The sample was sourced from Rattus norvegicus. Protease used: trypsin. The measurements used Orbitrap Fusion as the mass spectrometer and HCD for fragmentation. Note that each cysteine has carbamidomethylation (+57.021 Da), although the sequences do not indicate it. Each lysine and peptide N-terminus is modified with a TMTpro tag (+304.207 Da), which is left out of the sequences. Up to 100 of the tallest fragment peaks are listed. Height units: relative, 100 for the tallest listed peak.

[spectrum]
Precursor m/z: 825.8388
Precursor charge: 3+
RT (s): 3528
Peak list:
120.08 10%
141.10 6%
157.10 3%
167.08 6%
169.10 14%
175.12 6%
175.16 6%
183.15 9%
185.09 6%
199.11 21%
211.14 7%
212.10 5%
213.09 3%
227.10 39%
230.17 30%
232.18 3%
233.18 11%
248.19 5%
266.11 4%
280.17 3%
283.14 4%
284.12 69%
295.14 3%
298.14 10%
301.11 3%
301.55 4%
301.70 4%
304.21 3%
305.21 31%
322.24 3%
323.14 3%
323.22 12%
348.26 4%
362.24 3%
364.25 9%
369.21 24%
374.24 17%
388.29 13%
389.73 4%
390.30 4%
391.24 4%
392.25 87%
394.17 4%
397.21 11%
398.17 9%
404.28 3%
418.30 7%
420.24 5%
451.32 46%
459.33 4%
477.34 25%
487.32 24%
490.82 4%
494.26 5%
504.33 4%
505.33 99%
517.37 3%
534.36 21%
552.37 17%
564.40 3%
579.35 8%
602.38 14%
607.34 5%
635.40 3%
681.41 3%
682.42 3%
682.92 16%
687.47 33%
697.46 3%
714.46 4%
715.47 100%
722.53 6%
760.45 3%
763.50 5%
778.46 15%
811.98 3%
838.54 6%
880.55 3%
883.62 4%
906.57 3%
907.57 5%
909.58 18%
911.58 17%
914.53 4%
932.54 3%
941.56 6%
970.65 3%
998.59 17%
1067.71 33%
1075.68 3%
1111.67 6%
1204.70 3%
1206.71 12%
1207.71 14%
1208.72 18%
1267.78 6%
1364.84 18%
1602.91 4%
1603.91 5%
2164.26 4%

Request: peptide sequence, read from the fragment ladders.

The precursor at m/z 825.8388 with charge 3+ has a neutral mass of 2474.495 Da.

From a start of water plus a proton (19.018), the y ions read from the C-terminal end:
y1 451.32: +432.30 = K(+304.21)
y2 883.62: +432.30 = K(+304.21)
y3 970.65: +87.03 = S
y4 1067.71: +97.06 = P
y6 1267.78: +200.07 = tentatively A + E, order unknown
y7 1364.84: +97.06 = P
Going from the last y ion to the whole peptide (MH+): 1110.66 = residues left unassigned

Beginning at a proton (1.007), read the b ions from the N-terminus:
b1 392.25: +391.24 = S with the terminal +304.21
b2 505.33: +113.08 = L/I
b3 602.38: +97.05 = P
b4 715.47: +113.09 = L/I
b6 941.56: +226.09 = tentatively E + P, order unknown
b7 998.59: +57.03 = G
b8 1111.67: +113.08 = L/I
b9 1208.72: +97.05 = P

Partial sequence: SLPL<gap 226.09>GLP<gap 200.07>PSKK. L = Leu or Ile.

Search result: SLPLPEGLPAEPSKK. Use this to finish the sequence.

- PE: calculated 226.095, observed 226.09
- AE: calculated 200.080, observed 200.07
Total: 2474.493 Da calculated, 2474.495 Da from the precursor.

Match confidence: 0.99
Matched peaks: [(451.32, "y(1)"), (883.62, "y(2)"), (970.65, "y(3)"), (1067.71, "y(4)"), (534.36, "y(4)(2+)"), (1267.78, "y(6)"), (1364.84, "y(7)"), (682.92, "y(7)(2+)"), (392.25, "b(1)"), (505.33, "b(2)"), (602.38, "b(3)"), (715.47, "b(4)"), (941.56, "b(6)"), (998.59, "b(7)"), (1111.67, "b(8)"), (1208.72, "b(9)"), (487.32, "b(2)-H2O"), (697.46, "b(4)-H2O"), (364.25, "a(1)"), (477.34, "a(2)"), (687.47, "a(4)"), (141.10, "internal PA-CO"), (157.10, "internal PS-CO"), (167.08, "internal PS-H2O"), (169.10, "internal PA"), (183.15, "internal LP-CO"), (185.09, "internal PS"), (199.11, "internal PE-CO"), (211.14, "internal LP"), (227.10, "internal PE"), (266.11, "internal PEG-H2O"), (284.12, "internal PEG"), (298.14, "internal PAE"), (397.21, "internal LPEG"), (494.26, "internal PLPEG"), (607.34, "internal PLPEGL"), (914.53, "internal PAEPSK"), (305.21, "cleaved tag")]